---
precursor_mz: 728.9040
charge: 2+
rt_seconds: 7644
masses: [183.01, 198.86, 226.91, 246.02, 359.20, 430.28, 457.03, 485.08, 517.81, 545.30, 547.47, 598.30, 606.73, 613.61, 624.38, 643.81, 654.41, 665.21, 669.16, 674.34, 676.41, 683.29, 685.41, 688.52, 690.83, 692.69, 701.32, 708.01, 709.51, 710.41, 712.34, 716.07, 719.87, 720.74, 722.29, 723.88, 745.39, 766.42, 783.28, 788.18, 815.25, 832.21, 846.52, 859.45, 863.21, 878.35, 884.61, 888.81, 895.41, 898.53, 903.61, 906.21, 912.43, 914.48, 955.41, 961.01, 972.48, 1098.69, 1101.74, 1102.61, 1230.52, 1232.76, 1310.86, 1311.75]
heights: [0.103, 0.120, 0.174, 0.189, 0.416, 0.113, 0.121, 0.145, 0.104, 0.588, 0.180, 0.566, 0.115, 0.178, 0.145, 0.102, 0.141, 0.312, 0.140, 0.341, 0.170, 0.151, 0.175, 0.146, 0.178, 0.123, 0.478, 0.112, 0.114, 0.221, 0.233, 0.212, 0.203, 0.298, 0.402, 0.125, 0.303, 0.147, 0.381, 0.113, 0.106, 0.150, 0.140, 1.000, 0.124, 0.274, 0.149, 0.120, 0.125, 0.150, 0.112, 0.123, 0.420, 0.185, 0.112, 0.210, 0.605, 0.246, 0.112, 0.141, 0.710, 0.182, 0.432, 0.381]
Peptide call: IIEEINAEWLVK
Certainty: 99%
Modified residues: none
Formula: C68H109N15O20
Calculated monoisotopic mass: 1455.7973 Da
Precursor mass error: -2.7 ppm
Protein's organism: Desulfobacula toluolica
Residues the ladder does not order: V11-K12
Fragment assignments:
ion	m/z
y7	859.45
y10	1230.52
y8	972.48
y4	545.30
b5	598.30
b8	912.43
y3	359.20
b7	783.28
y5	674.34
y6	745.39
b6	712.34
precursor-H2O²⁺	719.87
y2	246.02
b7-NH3	766.42
b4	485.08
b8-NH3	895.41
y7²⁺	430.28

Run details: Organism(s): Desulfobacula toluolica Tol2. The study compares proteomes of the sulfate-reducing bacterium Desulfobacula toluolica Tol2 grown on different organic substrates, as part of a comparative proteogenomic analysis of six Desulfobacteraceae members. Soluble proteins were analysed by gel-free shotgun proteomics for each substrate condition. Recorded for this sample: strain: Tol2; material: cells. Peptides were produced with trypsin as the protease. The mass spectrometer used for acquisition was Bruker Daltonics amaZon series. Fragment tolerance: 0.5 m/z.